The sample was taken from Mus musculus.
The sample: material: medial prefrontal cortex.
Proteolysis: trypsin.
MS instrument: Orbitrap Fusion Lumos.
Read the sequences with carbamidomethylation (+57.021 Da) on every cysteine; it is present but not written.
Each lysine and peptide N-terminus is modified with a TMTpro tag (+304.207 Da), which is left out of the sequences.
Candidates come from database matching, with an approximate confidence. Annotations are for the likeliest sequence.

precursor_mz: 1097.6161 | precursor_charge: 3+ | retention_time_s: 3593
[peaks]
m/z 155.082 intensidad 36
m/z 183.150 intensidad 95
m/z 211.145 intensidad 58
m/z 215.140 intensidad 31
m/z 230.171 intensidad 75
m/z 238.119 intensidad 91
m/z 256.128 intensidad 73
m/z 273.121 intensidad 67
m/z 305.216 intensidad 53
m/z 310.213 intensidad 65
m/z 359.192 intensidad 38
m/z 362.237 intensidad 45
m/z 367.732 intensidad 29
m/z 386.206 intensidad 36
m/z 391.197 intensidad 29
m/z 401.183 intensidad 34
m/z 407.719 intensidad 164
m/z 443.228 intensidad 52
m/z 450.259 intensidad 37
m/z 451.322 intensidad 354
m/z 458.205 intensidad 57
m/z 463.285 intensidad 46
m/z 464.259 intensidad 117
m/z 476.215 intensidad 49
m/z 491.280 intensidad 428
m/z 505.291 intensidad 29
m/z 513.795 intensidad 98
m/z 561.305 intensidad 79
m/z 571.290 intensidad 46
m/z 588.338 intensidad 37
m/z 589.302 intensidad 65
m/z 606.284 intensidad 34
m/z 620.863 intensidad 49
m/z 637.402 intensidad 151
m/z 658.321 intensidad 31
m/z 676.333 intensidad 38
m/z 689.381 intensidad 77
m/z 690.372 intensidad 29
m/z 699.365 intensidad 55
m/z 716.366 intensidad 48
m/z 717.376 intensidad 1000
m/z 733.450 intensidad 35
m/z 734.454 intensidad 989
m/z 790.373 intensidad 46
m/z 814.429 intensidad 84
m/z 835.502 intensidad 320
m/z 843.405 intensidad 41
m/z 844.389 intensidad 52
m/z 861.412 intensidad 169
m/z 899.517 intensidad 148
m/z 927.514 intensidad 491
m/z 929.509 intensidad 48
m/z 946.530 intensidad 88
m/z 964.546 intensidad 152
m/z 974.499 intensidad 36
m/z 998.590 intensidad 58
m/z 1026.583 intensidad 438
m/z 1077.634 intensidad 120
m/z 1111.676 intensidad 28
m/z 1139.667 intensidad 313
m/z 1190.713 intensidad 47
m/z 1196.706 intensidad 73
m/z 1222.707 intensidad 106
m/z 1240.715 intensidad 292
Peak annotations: {"155.082": "internal-PG", "183.150": "internal-PI-CO", "211.145": "internal-PI", "215.140": "internal-LT", "238.119": "internal-TPG-H2O", "256.128": "internal-TPG", "273.121": "internal-SNA", "305.216": "intact tag", "310.213": "internal-PIV", "362.237": "b1", "367.732": "y3^2", "386.206": "internal-LSNA", "451.322": "y1", "463.285": "a2", "476.215": "internal-PGTYG", "491.280": "b2", "588.338": "b3", "589.302": "internal-PGTYGL", "637.402": "y2", "689.381": "a4", "699.365": "b4-H2O", "717.376": "b4", "734.454": "y3", "814.429": "b5", "835.502": "y4", "899.517": "a6", "927.514": "b6", "946.530": "y5-H2O", "964.546": "y5", "998.590": "a7", "1026.583": "b7", "1077.634": "y6", "1111.676": "a8", "1139.667": "b8", "1190.713": "y7", "1222.707": "b9-H2O", "1240.715": "b9"}
Plausible peptides:
* GEPEPIVLTPGTYGLSNALLETPWK [99%]
PTMs: only the fixed ones
Chemical formula: C140[13C]14H242N30[15N]4O44
Error: +5.1 ppm
Intensity explained: 81%
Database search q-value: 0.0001
Protein match: Transport and Golgi organization 2 homolog (Tango2, P54797)
Position in protein: 141-165
Residues the ladder does not order: P10-A18